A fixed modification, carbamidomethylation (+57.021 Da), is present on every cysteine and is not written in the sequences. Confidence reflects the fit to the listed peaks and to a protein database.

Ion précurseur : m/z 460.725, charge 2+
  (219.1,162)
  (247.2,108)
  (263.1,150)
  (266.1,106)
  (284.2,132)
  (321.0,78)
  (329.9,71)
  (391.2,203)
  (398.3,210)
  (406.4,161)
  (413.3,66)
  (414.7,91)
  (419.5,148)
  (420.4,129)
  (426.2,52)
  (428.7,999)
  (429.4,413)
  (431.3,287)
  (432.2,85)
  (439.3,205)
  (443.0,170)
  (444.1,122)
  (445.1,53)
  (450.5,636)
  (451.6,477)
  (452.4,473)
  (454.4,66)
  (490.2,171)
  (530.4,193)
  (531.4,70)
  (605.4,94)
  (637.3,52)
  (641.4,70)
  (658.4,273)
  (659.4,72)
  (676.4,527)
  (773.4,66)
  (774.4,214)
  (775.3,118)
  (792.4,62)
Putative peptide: M[Oxidation]DQVFHK
Chance of being right: 99%
Modifications: oxidation on M1; Calculated mass: 919.4222 Da; Cleavages seen: 6 of 6; Precursor neutral mass: 919.435 Da; Order taken from the database: none
Annotation:
  (219.1,162) = ?
  (247.2,108) = ?
  (263.1,150) = b2
  (266.1,106) = y2-H2O
  (284.2,132) = y2
  (321.0,78) = ?
  (329.9,71) = y5++
  (391.2,203) = b3
  (398.3,210) = ?
  (406.4,161) = ?
  (413.3,66) = y3-H2O
  (414.7,91) = ?
  (419.5,148) = ?
  (420.4,129) = ?
  (426.2,52) = ?
  (428.7,999) = ?
  (429.4,413) = ?
  (431.3,287) = y3
  (432.2,85) = y3 isotope
  (439.3,205) = ?
  (443.0,170) = ?
  (444.1,122) = ?
  (445.1,53) = ?
  (450.5,636) = ?
  (451.6,477) = ?
  (452.4,473) = ?
  (454.4,66) = ?
  (490.2,171) = b4
  (530.4,193) = y4
  (531.4,70) = y4 isotope
  (605.4,94) = ?
  (637.3,52) = b5
  (641.4,70) = y5-NH3
  (658.4,273) = y5
  (659.4,72) = y5 isotope
  (676.4,527) = ?
  (773.4,66) = y6
  (774.4,214) = b6
  (775.3,118) = b6 isotope
  (792.4,62) = ?

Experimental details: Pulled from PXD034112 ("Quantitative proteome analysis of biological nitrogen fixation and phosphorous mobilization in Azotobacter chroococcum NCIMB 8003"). Sample conditions: organism: Azotobacter chroococcum; strain: NCIMB 8003; material: cells. Digest: trypsin. Mass spectrometer: Orbitrap Fusion. Fragmentation method: CID. Fragment m/z values are accurate only to about 0.5.